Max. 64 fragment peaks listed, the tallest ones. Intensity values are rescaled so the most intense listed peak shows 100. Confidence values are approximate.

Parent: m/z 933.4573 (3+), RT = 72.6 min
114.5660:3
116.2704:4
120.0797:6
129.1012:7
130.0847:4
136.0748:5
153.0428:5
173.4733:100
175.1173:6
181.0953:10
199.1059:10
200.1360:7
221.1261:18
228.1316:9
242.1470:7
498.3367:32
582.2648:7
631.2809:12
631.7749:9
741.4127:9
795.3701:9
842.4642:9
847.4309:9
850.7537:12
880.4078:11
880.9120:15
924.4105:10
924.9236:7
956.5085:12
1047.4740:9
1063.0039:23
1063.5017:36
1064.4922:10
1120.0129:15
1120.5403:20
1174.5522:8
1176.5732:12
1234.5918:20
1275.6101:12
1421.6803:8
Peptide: IQGMDHLENGPSVSVDYNTQDPLIR (prob. 90%)
Modifications: none | Molecular formula: C119H188N34O42S | Monoisotopic mass: 2797.3341 Da | Backbone bonds with an ion: 9 of 24 | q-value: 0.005 | Neutral mass: 2797.350 Da
Assigned peaks: 136.0748 (imm. Y); 175.1173 (y1); 242.1470 (b2); 498.3367 (y4); 631.2809 (b12-H2O++); 631.7749 (b12-NH3++); 741.4127 (y6); 795.3701 (b7); 842.4642 (y7); 924.4105 (b8); 956.5085 (y8); 1234.5918 (y10)

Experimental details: Sample origin: Labeo rohita. Conditions of this sample: material: intestine tissue; treatment: vehicle (PBS injection); time: 48 hours post infection. Proteolysis was carried out with trypsin. Peptides were fragmented with HCD and the spectra were recorded on Orbitrap Fusion.